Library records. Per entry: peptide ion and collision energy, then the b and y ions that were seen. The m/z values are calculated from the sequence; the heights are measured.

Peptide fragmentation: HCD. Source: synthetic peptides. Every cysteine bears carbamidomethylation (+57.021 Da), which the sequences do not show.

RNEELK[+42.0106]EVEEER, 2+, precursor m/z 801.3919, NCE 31
175.119  6602 y_1
304.162  10000 y_2
400.194  1200 b_3
433.204  2700 y_3
529.237  1200 b_4
661.315  1700 y_5
812.426  1400 b_6
941.469  3601 b_7
1040.537  1700 b_8
1073.547  1500 y_8
1169.580  5801 b_9
1202.590  1200 y_9
1298.622  5898 b_10
1331.633  1000 y_10
1427.665  3101 b_11
1445.675  1700 y_11

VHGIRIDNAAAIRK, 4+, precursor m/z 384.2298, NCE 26
147.113  435 y_1
208.653  435 y_3^2+
237.135  3188 b_2
244.171  1449 y_4^2+
279.690  1014 y_5^2+
294.156  145 b_3
303.214  870 y_2
315.208  290 y_6^2+
372.230  290 y_7^2+
396.230  1305 b_7^2+
416.298  3333 y_3
433.261  4639 y_12^3+
453.251  9277 b_8^2+
463.269  290 b_13^3+
478.948  10000 y_13^3+
487.335  9712 y_4
488.770  8550 b_9^2+
524.288  1305 b_10^2+
558.372  2174 y_5
559.807  145 b_11^2+
649.389  435 y_12^2+
905.495  145 b_8

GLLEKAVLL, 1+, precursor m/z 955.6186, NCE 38
171.113  5698 b_2
245.186  700 y_2
284.197  9199 b_3
413.239  3701 b_4
541.334  2100 b_5
543.386  600 y_5
612.372  10000 b_6
711.440  2000 b_7
824.524  400 b_8

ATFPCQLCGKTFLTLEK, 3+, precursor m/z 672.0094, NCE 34
147.113  4399 y_1
173.092  3799 b_2
276.155  2500 y_2
389.239  2500 y_3
490.287  3201 y_4
598.821  600 y_10^2+
603.371  1700 y_5
655.363  800 y_11^2+
719.392  1500 y_12^2+
750.440  2000 y_6
799.407  4900 y_13^2+
847.934  10000 y_14^2+
851.487  3101 y_7
921.468  2100 y_15^2+
979.582  300 y_8
1036.604  2400 y_9
1196.634  3201 y_10
1309.718  1500 y_11
1437.777  600 y_12
1597.808  400 y_13

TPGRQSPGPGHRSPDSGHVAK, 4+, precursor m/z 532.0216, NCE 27
147.113  1666 y_1
218.150  1666 y_2
314.164  2500 b_6^2+
391.201  2500 b_8^2+
448.897  5000 y_13^3+
449.225  4167 y_9^2+
500.255  5000 y_15^3+
509.919  1666 b_15^3+
595.805  833 y_11^2+
598.331  1666 y_6
603.623  3333 b_18^3+
624.316  1666 y_12^2+
627.321  3333 b_6
636.646  1666 b_19^3+
642.993  8335 y_19^3+
660.325  2500 b_20^3+
672.842  5835 y_13^2+
675.344  10000 y_20^3+
701.353  5000 y_14^2+
749.879  3333 y_15^2+
781.395  2500 b_8
836.401  833 b_17^2+